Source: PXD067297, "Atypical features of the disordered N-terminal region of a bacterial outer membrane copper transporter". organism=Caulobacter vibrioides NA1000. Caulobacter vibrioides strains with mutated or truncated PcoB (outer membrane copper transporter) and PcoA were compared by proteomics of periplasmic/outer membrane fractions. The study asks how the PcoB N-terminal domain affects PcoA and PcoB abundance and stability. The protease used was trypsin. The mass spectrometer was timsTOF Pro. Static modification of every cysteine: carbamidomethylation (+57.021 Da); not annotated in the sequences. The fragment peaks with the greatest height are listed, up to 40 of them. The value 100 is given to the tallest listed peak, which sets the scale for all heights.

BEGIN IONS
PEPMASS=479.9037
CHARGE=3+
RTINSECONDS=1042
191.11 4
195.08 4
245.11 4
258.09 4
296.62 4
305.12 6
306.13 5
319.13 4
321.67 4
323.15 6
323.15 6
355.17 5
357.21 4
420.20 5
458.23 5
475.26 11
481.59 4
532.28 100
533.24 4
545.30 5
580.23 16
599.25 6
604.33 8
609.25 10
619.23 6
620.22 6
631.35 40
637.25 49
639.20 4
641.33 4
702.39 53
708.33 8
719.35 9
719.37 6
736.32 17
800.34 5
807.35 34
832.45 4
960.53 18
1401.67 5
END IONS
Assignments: 475.26 -> y4, 532.28 -> y5, 631.35 -> y6, 702.39 -> y7, 323.15 -> b3, 420.20 -> b4, 580.23 -> b5, 637.25 -> b6, 319.13 -> b6^2, 736.32 -> b7, 807.35 -> b8, 458.23 -> y4-NH3, 619.23 -> b6-H2O, 620.22 -> b6-NH3, 609.25 -> a6, 708.33 -> a7, 719.35 -> precursor^2, 258.09 -> int PC
Top hit: HANPCGVAVGATQR
ID confidence: secure, 99%
PTMs: only the fixed ones
Elemental formula: C58H96N22O19S
Calculated monoisotopic mass: 1436.6943 Da
Share of listed intensity explained: 77%
Organism: Caulobacter vibrioides
Neutral mass: 1436.689 Da
Order not shown by the fragments: H1-N3, A11-R14